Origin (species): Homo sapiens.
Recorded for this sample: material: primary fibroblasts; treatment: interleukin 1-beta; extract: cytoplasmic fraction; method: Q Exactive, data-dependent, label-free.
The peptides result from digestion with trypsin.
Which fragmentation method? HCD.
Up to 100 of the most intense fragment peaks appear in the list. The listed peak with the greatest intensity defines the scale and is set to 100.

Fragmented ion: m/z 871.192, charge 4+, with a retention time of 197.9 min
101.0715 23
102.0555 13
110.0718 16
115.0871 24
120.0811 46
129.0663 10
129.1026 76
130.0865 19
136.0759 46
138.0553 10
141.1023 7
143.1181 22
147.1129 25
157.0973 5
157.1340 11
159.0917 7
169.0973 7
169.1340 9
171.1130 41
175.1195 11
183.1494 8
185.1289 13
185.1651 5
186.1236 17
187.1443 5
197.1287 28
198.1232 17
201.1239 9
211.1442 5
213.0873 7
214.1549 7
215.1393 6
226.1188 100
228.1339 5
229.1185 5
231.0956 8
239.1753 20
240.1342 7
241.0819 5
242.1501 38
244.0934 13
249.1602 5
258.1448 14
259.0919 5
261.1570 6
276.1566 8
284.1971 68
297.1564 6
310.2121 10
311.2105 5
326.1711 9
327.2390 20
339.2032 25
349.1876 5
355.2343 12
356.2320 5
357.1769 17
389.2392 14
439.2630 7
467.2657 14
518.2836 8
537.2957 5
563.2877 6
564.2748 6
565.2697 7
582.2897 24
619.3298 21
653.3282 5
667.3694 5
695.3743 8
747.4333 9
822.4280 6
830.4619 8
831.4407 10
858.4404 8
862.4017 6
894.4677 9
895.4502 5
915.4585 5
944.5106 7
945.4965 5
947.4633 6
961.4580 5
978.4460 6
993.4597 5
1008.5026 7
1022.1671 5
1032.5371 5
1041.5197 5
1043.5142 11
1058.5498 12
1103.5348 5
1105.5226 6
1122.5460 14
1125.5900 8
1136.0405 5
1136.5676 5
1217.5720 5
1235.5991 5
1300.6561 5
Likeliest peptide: LGLAPQIQDLYGKVDFTEEEINNM[Oxidation]KTELEK
Confidence: 0.90
Mods: oxidation on M24
Molecular formula: C153H245N37O53S
Species: Homo sapiens
Measured neutral mass: 3480.739 Da
Order not fixed by the main ion series: L1-G2, P5-V14, D15-F16, T17-I21, M24-K25
Fragment assignments: 147.1129 -> y1; 276.1566 -> y2; 389.2392 -> y3; 518.2836 -> y4; 619.3298 -> y5; 894.4677 -> y7; 1008.5026 -> y8; 1122.5460 -> y9; 862.4017 -> y14^2+; 993.4597 -> y16^2+; 171.1130 -> b2; 284.1971 -> b3; 355.2343 -> b4; 129.1026 -> y1-H2O; 130.0865 -> y1-NH3; 258.1448 -> y2-H2O; 830.4619 -> y7-CH4SO; 944.5106 -> y8-CH4SO; 1058.5498 -> y9-CH4SO; 1105.5226 -> y9-NH3; 961.4580 -> y16-CH4SO^2+; 143.1181 -> a2; 327.2390 -> a4; 242.1501 -> int. GLA; 297.1564 -> int. APQ; 339.2032 -> int. PQI; 349.1876 -> int. YGK; 357.1769 -> int. IQD; 582.2897 -> int. PQIQD; 695.3743 -> int. PQIQDL; 101.0715 -> Imm-Q; 102.0555 -> Imm-E; 120.0811 -> Imm-F; 136.0759 -> Imm-Y